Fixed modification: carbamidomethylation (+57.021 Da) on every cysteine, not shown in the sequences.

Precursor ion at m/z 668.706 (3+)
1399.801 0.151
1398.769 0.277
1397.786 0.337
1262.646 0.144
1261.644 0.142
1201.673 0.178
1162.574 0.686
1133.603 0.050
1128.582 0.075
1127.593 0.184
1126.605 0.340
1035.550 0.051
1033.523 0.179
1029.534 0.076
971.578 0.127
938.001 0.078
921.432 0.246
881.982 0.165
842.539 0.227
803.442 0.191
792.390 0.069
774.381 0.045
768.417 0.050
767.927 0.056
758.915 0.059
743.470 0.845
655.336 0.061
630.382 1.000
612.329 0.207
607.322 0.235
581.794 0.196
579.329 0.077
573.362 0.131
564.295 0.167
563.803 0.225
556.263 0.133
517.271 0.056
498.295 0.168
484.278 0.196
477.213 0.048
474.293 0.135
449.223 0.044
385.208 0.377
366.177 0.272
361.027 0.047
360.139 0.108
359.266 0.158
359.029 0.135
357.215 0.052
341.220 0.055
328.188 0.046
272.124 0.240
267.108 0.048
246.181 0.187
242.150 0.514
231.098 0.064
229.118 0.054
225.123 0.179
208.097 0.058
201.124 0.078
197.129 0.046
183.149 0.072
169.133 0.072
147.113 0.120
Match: LQVEHPVTEEVLGVDLVK (0.99)
Modified residues: none | Formula: C90H150N22O29 | Calculated monoisotopic mass: 2003.0939 Da | Bond coverage: 14 of 17 | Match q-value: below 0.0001 | Residues whose order the peaks leave open: L1-Q2, P6-V7, T8-E9
Assigned peaks:
* 147.11 = y1
* 246.18 = y2
* 359.27 = y3
* 474.29 = y4
* 573.36 = y5
* 630.38 = y6
* 743.47 = y7
* 842.54 = y8
* 971.58 = y9
* 1201.67 = y11
* 1397.79 = y13
* 767.93 = y14++
* 881.98 = y16++
* 242.15 = b2
* 341.22 = b3
* 607.32 = b5
* 803.44 = b7
* 1033.52 = b9
* 517.27 = b9++
* 1162.57 = b10
* 581.79 = b10++
* 1261.64 = b11
* 758.92 = y14-H2O++
* 225.12 = b2-NH3
* 579.33 = a5
* 169.13 = int PV-CO
* 197.13 = int PV
* 201.12 = int VT
* 229.12 = int VE
* 231.10 = int TE
* 267.11 = int EH
* 272.12 = int GVD
* 328.19 = int VDL
* 360.14 = int TEE
* 366.18 = int VEH
* 385.21 = int LGVD
* 556.26 = int PVTEE
* 1262.65 = b11 iso1

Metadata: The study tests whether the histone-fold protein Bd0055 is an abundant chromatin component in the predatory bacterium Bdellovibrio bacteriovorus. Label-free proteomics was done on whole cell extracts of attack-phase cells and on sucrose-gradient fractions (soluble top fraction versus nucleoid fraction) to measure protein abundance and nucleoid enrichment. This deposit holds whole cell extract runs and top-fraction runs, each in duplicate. Sample details: organism: Bdellovibrio bacteriovorus; material: cells; extract: whole cell extract; method: Q Exactive, HCD, 120 min gradient. Proteolysis was carried out with trypsin. MS/MS fragmentation: HCD.